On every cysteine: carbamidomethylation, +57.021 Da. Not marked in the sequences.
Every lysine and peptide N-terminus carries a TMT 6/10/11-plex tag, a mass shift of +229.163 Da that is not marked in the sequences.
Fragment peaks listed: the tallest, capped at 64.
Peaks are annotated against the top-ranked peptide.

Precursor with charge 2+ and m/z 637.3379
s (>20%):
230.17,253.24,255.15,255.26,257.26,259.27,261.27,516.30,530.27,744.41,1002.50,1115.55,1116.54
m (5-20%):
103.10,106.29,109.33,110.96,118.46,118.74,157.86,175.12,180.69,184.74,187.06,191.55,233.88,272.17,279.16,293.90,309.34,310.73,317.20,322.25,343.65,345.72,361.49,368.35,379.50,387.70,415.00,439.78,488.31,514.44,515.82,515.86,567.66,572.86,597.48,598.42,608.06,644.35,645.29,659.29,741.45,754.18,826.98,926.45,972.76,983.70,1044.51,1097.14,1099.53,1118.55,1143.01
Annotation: y5 (530.27); b8 (1002.50); y2-NH3 (255.15); cleaved tag (230.17); b3 (516.30); b5 (744.41); y2 (272.17); a3 (488.31); y6 (645.29); y1 (175.12); b1 (317.20)
ID: SAQLDGSNPR
Confidence: 99%
PTMs: only the fixed ones | Molecular formula: C49[13C]4H89N16[15N]O19 | Error: -1.0 ppm | Cleavages seen: 6 of 9 | Source protein: Uncharacterized protein (AM593_03097, A0A3L5TUH1) | Observed mass: 1272.661 Da | Order not fixed by the main ion series: A2-Q3, G6-N8

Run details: Sample species: Mytilus galloprovincialis. Protein cleavage by trypsin. The instrument was LTQ Orbitrap Elite.